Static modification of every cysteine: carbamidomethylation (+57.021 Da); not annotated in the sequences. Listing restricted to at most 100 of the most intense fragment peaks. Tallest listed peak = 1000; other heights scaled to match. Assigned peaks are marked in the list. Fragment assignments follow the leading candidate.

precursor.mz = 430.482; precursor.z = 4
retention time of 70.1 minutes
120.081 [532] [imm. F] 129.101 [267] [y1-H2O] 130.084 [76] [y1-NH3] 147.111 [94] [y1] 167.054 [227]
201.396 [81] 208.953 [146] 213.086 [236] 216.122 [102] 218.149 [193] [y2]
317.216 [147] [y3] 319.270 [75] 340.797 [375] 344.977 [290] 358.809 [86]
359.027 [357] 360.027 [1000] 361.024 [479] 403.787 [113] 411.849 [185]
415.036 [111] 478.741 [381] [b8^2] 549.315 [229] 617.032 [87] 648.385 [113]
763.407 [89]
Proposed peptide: KYDLALHDVFEAVAK - 0.90
Chemical formula: C80H123N19O23
Source protein: Cation efflux system protein CzcA (czcA, A0A0K2GDU9)
Position in protein: 205-219
Species: Nitrospira moscoviensis
Measured neutral mass: 1717.899 Da

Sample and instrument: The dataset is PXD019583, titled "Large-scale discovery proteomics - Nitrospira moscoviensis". This one is from Nitrospira moscoviensis. The sample: run type: fraction series; strain: M-1; genome: NZ_CP011801.1; material: cells; medium: NOB mineral salts medium with nitrite; setting: membrane bioreactor, steady state; extract: soluble protein fraction, high pH reversed-phase fractionated; fraction: high pH fraction 7. Protease: trypsin. Measured on Q Exactive.